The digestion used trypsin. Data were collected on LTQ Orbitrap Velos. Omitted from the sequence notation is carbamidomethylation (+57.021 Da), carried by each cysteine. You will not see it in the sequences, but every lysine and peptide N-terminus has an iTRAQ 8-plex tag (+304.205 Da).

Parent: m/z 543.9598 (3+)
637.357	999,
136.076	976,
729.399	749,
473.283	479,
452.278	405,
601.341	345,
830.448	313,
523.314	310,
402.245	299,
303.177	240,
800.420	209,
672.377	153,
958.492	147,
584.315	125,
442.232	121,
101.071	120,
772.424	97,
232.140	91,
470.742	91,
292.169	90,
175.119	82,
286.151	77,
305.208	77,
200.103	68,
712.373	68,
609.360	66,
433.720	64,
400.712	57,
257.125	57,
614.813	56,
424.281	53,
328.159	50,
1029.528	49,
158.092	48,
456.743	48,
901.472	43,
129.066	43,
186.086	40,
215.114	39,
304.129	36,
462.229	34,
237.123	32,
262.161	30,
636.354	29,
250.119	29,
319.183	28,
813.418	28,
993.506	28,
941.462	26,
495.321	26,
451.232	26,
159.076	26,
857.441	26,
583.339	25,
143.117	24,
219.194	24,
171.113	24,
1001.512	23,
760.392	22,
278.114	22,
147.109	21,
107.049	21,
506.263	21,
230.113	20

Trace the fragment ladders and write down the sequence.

The precursor m/z of 543.9598 at charge 3+ translates to a neutral mass of 1628.858 Da.

y series (read from the C-terminus; start 19.018, water plus a proton):
y1 175.119: +156.101 = R
y2 232.140: +57.021 = G
y3 303.177: +71.037 = A
y4 402.245: +99.068 = V
y5 473.283: +71.038 = A
y6 601.341: +128.058 = Q
y7 672.377: +71.036 = A
y8 729.399: +57.022 = G
y9 830.448: +101.049 = T
y10 993.506: +163.058 = Y
From: last y ion; to: whole peptide (MH+); difference: 636.36 = a gap of unknown composition

b ladder, starting at 1.007 for a proton, read from the N-terminus:
b1 452.278: +451.271 = F with the terminal +304.21
b2 523.314: +71.036 = A
b3 637.357: +114.043 = N
b4 800.420: +163.063 = Y
b5 901.472: +101.052 = T
b6 958.492: +57.020 = G
b7 1029.528: +71.036 = A

FANYTGAQAVAGR matches; calculated mass 1628.858 Da.

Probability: 99%
Peak identities:
- 101.071: immonium Q
- 129.066: internal GA
- 136.076: immonium Y
- 143.117: internal AV-CO
- 158.092: y1-NH3
- 159.076: internal TG
- 171.113: internal AV
- 175.119: y1
- 186.086: internal AN
- 200.103: internal AQ
- 215.114: y2-NH3
- 230.113: internal TGA
- 232.140: y2
- 250.119: internal NY-CO
- 257.125: internal GAQ
- 278.114: internal NY
- 286.151: y3-NH3
- 303.177: y3
- 328.159: internal GAQA
- 402.245: y4
- 424.281: a1
- 452.278: b1
- 473.283: y5
- 495.321: a2
- 523.314: b2
- 584.315: y6-NH3
- 601.341: y6
- 609.360: a3
- 637.357: b3
- 672.377: y7
- 712.373: y8-NH3
- 729.399: y8
- 772.424: a4
- 800.420: b4
- 813.418: y9-NH3
- 830.448: y9
- 901.472: b5
- 941.462: b6-NH3
- 958.492: b6
- 993.506: y10
- 1029.528: b7